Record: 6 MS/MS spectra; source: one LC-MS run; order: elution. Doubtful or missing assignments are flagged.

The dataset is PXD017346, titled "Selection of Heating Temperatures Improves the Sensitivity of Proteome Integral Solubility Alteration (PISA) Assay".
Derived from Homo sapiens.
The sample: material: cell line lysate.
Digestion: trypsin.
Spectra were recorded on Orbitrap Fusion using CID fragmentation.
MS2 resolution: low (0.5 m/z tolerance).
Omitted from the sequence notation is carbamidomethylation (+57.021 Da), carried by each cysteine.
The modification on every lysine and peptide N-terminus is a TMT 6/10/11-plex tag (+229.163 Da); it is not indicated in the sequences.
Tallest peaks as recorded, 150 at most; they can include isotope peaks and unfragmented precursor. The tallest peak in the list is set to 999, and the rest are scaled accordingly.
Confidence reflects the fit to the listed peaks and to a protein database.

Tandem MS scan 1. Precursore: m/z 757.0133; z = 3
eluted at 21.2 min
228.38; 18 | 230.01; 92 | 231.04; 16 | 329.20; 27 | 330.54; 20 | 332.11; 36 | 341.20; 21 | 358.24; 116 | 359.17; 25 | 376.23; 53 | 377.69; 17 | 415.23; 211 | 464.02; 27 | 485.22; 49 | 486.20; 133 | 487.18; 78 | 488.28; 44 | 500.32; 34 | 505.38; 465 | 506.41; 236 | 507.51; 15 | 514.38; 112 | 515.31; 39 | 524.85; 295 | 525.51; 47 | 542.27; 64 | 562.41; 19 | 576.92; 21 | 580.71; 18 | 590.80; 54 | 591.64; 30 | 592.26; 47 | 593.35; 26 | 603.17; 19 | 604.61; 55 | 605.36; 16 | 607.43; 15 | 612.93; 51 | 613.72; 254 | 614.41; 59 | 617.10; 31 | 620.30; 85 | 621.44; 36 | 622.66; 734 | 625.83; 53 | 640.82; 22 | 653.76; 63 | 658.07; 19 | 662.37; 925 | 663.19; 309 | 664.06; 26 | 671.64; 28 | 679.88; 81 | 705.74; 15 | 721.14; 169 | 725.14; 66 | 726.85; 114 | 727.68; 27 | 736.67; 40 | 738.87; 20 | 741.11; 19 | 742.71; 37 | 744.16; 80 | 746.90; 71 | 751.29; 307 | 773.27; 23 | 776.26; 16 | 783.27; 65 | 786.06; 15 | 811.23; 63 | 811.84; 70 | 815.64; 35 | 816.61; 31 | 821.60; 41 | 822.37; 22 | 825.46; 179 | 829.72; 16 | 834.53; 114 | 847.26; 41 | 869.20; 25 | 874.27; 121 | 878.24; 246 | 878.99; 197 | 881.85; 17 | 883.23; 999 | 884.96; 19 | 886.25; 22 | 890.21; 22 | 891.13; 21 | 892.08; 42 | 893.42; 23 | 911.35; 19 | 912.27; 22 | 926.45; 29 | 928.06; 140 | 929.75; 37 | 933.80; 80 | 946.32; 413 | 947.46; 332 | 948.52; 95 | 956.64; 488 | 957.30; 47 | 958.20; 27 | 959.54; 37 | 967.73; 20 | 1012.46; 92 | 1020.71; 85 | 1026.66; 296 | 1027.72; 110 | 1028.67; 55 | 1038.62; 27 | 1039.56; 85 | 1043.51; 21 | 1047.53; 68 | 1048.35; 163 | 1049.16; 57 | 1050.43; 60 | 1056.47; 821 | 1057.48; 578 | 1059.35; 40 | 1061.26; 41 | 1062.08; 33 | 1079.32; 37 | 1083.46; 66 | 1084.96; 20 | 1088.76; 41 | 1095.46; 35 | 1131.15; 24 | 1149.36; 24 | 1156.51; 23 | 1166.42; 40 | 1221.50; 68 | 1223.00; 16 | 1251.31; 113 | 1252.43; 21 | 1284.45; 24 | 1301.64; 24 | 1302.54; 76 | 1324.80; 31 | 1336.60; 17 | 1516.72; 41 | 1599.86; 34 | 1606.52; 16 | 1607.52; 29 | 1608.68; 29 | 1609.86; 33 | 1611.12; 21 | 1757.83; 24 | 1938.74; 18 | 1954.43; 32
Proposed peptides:
1) QGVPNWDCDYYDEK plus a sodium ion in place of a proton (+21.982 Da), site not determined, probability 90%
Organism: Homo sapiens | Observed mass: 2268.018 Da
Ions assigned:
ion	m/z
b1	358.24
b1 isotope	359.17
y1	376.23
b2	415.23
a3	486.20
y2	505.38
b3	514.38
b3 isotope	515.31
y7-NH3++ or y7-H2O++	613.72
y3	620.30
y3 isotope	621.44
y7++	622.66
b9++	662.37
y8++	679.88
b10++	744.16
precursor-H2O+++	751.29
y4	783.27
b11++	825.46
b12-H2O++ or b12-NH3++	874.27
y11++	878.24
b12++	883.23
y12++	928.06
y5	946.32
y13++	956.64
b7	1026.66
b7 isotope	1027.72
y6	1083.46

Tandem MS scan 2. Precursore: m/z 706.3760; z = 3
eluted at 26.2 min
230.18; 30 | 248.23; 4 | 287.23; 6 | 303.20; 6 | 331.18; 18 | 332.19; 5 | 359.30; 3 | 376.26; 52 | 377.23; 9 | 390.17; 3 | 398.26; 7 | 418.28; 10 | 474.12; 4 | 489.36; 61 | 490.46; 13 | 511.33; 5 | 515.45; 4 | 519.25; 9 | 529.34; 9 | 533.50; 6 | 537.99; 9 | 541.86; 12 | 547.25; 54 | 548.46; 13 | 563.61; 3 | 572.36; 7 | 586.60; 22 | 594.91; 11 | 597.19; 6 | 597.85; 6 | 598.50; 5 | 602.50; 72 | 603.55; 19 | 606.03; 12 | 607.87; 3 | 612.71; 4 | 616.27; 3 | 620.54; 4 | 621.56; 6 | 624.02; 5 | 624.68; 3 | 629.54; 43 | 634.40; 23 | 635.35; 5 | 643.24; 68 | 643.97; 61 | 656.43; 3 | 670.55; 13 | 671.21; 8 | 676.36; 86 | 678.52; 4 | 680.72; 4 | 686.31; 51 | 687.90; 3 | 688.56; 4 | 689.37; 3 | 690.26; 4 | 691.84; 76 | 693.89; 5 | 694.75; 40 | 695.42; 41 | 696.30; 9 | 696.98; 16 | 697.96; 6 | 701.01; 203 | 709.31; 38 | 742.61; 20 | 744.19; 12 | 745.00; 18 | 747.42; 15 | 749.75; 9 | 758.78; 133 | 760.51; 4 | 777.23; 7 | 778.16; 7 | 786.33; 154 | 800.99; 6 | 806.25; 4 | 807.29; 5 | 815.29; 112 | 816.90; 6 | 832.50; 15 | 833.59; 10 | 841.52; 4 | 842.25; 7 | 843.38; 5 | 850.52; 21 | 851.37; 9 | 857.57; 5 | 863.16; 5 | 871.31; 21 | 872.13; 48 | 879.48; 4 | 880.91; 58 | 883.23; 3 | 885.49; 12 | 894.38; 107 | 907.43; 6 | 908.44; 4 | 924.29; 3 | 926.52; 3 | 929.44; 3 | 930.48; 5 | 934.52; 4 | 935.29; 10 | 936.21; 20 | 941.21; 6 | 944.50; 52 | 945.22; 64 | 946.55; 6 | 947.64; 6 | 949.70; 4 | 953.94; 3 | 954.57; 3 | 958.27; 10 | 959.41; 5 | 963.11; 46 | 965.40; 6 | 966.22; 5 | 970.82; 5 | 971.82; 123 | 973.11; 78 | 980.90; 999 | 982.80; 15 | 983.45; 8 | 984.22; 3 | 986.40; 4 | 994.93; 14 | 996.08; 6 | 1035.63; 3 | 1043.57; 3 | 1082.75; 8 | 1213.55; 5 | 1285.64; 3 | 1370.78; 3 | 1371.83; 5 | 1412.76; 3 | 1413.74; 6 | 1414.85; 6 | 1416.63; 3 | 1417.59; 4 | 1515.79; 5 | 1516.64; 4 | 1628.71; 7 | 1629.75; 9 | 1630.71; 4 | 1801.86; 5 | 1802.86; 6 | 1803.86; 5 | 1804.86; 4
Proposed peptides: no reliable match
Observed mass: 2116.106 Da

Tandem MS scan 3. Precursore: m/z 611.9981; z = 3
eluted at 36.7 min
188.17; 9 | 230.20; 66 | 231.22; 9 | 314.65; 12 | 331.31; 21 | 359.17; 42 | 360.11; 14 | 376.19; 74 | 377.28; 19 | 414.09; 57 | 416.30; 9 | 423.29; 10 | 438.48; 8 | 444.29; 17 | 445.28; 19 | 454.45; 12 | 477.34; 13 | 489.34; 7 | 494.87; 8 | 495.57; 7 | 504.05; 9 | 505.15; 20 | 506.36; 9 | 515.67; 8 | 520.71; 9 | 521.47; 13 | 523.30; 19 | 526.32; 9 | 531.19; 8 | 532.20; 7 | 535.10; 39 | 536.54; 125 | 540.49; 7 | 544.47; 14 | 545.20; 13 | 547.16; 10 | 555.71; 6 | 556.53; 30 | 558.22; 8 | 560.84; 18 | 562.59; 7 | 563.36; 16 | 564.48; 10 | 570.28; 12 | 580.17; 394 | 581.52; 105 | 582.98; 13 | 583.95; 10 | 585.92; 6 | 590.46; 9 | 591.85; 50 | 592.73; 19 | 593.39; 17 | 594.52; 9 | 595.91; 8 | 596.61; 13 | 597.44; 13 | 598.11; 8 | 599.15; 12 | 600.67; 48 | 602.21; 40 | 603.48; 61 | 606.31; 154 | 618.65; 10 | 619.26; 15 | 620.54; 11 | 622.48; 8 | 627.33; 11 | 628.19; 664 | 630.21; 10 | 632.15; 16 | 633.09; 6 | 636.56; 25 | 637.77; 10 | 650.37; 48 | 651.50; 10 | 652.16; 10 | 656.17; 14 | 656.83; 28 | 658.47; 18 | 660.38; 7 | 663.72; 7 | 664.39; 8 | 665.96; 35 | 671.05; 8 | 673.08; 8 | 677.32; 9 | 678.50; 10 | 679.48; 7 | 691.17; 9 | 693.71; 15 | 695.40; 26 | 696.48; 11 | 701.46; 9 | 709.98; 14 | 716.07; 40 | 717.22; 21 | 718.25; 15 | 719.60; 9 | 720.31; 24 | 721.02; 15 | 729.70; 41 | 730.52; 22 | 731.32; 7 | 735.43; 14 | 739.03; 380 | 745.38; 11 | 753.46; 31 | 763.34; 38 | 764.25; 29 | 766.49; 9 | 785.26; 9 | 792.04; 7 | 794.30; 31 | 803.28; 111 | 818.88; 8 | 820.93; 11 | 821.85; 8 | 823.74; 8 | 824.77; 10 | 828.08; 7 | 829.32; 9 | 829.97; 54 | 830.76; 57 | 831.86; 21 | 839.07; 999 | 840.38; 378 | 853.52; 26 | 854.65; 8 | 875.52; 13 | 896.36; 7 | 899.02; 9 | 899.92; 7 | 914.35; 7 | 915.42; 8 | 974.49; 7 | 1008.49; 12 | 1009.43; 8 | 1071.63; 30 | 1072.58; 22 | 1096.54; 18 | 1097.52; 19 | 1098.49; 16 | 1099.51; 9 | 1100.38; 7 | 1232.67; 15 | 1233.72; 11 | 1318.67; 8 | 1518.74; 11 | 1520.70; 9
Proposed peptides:
1) EGFSIPVSADGFK plus a sodium ion in place of a proton (+21.982 Da), site not determined, probability 90%
Observed mass: 1832.972 Da
Ions assigned:
ion	m/z
y1	376.19
y1 isotope	377.28
y8++	536.54
y3	580.17
precursor-H2O+++	606.31
b10++	628.19
y10++	636.56
b4	650.37
b4 isotope	651.50
b5	763.34
y8	1071.63
y8 isotope	1072.58

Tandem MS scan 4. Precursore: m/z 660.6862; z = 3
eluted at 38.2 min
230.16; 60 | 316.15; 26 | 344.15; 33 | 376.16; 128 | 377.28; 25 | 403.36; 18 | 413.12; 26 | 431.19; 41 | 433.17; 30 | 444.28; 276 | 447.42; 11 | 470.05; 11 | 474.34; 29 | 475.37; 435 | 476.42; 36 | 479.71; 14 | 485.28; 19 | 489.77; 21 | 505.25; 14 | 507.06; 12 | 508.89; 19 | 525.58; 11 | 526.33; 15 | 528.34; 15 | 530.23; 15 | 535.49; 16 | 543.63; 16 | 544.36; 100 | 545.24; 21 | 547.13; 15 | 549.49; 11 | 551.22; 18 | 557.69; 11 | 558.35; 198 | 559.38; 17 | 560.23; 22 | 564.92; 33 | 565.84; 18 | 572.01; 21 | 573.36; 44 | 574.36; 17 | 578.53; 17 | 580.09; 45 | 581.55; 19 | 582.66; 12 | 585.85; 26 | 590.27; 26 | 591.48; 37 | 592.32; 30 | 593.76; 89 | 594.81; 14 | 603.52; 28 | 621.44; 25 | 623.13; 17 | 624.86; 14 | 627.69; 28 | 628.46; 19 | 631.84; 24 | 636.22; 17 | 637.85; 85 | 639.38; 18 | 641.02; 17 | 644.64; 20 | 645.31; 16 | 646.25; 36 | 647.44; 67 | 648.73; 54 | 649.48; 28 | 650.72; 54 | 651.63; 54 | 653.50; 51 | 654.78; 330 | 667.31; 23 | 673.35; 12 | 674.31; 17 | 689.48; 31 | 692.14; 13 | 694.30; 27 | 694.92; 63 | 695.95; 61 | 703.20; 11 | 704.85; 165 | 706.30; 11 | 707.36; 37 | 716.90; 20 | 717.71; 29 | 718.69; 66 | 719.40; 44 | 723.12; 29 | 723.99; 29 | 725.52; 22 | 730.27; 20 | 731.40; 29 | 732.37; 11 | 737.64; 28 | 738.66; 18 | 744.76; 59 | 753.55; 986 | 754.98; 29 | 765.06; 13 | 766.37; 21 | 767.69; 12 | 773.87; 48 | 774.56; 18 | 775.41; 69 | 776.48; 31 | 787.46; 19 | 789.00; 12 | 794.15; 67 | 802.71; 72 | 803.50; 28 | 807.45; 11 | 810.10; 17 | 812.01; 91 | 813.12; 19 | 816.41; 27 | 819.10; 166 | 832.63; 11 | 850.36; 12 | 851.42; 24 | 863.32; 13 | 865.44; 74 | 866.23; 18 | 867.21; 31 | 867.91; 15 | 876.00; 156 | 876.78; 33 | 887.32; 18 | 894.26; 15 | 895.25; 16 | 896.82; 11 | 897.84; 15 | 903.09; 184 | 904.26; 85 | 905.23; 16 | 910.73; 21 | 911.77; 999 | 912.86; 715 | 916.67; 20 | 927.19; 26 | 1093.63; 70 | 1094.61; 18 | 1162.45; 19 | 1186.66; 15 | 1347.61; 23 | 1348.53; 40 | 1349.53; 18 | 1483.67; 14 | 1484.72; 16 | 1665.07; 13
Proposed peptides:
1) NSIYSGLEAFGDVK + a sodium ion in place of a proton (+21.982 Da) (site open), probability 90%
Organism: Homo sapiens | Observed mass: 1979.037 Da
Ions assigned:
ion	m/z
a1	316.15
b1	344.15
y1	376.16
y1 isotope	377.28
b2-H2O	413.12
b2	431.19
y2	475.37
y2 isotope	476.42
b3	544.36
b3 isotope	545.24
b8++	558.35
y3	590.27
y9++ or b9++	593.76
y4	647.44
precursor-H2O+++	654.78
b10++	667.31
b4	707.36
b12++	753.55
y12++	775.41
y13++	819.10
b6	851.42
y6	865.44

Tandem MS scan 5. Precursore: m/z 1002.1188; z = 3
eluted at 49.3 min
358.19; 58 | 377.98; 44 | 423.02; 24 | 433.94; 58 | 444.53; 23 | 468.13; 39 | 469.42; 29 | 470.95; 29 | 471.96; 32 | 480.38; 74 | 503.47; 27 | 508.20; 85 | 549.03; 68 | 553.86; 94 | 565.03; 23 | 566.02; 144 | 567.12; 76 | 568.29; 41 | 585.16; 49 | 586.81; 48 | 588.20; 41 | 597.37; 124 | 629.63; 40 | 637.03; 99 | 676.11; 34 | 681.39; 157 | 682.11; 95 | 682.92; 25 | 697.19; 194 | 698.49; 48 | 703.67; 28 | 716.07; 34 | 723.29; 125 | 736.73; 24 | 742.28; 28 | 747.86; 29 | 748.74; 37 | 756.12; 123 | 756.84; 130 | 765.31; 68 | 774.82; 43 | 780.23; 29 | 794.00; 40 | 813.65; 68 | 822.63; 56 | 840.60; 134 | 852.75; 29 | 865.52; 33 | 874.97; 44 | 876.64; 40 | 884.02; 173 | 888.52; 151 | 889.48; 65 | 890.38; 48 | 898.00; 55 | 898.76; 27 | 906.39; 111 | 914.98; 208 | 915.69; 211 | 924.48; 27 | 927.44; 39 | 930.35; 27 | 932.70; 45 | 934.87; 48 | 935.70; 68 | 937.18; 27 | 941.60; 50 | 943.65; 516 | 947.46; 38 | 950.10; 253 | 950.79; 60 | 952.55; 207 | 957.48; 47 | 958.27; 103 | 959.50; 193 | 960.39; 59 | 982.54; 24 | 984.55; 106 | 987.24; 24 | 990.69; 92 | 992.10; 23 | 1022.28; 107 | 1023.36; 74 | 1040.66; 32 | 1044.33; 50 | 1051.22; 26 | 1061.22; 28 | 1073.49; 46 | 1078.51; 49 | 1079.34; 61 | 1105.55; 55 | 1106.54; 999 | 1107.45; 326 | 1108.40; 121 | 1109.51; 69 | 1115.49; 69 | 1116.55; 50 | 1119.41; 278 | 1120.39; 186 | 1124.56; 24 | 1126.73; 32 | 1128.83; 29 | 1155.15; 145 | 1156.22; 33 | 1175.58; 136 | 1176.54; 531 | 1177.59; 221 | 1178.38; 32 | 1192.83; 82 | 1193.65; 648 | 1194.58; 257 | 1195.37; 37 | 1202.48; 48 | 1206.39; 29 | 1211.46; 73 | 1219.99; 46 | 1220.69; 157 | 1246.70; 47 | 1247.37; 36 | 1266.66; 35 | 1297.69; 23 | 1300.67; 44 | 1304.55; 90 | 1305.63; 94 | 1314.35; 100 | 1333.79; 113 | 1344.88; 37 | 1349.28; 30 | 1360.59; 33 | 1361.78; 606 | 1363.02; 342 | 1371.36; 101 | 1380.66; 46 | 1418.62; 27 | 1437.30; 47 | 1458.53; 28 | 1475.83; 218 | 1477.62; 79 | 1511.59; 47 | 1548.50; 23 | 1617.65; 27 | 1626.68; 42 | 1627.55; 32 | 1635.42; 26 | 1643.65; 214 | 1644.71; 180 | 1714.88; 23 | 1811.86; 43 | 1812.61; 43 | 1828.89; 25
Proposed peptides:
1) GAINMGDAFSPAPAGNQGPPPMMGMNMN, probability 99%
Monoisotopic mass: 3003.3373 Da | Intensity explained: 52% | Bond coverage: 17 of 27 | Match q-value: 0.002 | Organism: Homo sapiens | Observed mass: 3003.335 Da | Cleavage: one end was not made by the enzyme
Ions assigned:
ion	m/z
b2	358.19
b9++	553.86
y5	566.02
b10++	597.37
b12++	681.39
y6	697.19
b7	888.52
b7 isotope	889.48
b17++	914.98
b18++	943.65
b8	959.50
b8 isotope	960.39
y9	1022.28
y9 isotope	1023.36
b9	1106.54
b9 isotope	1107.45
y10	1119.41
y10 isotope	1120.39
b10-H2O	1175.58
y11	1176.54
y11 isotope	1177.59
b10	1193.65
b10 isotope	1194.58
y12	1304.55
b25++	1314.35
a12	1333.79
b12	1361.78
b26++	1371.36
y13	1418.62
y14	1475.83
y16	1643.65
y16 isotope	1644.71
y17	1714.88
y18	1811.86
b17	1828.89

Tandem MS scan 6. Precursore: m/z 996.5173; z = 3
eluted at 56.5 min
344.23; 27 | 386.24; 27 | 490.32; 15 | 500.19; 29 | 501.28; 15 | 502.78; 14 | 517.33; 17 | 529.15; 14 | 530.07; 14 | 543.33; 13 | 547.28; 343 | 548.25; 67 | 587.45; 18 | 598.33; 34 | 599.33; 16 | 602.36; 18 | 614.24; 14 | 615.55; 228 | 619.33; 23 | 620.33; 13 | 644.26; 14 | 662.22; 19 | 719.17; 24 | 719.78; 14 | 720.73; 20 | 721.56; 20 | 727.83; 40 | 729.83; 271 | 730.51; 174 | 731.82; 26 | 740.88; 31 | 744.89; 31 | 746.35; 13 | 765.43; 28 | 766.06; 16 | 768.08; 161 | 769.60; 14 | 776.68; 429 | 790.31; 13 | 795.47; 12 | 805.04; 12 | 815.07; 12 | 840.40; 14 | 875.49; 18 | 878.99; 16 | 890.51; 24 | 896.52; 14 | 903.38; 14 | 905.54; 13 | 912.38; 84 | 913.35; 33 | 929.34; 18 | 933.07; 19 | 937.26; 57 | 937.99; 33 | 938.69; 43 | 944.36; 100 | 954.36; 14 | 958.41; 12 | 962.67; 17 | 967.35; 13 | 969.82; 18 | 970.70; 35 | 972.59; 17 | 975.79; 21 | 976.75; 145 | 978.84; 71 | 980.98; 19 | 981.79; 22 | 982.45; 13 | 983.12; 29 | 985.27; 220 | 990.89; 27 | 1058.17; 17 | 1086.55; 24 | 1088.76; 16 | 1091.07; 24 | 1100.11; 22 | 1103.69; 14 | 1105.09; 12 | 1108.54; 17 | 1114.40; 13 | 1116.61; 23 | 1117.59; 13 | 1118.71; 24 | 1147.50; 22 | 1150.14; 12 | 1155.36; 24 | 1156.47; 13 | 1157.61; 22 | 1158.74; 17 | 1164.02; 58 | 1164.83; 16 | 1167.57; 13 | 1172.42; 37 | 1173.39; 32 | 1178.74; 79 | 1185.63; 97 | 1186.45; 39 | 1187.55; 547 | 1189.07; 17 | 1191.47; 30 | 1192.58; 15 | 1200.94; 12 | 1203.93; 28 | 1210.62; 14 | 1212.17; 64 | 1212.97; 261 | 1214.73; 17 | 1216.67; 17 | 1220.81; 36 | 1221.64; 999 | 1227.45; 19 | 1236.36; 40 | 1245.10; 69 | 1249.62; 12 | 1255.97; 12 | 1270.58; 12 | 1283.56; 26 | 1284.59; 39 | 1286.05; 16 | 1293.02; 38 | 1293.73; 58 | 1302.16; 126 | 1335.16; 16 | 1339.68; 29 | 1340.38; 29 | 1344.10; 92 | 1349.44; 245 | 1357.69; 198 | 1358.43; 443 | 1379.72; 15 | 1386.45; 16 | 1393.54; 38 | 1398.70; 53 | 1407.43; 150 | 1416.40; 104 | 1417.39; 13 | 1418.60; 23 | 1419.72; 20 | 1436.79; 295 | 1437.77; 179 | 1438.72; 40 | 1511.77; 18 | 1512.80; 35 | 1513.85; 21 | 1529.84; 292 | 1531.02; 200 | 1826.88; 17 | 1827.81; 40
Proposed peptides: not identified
Observed mass: 2986.530 Da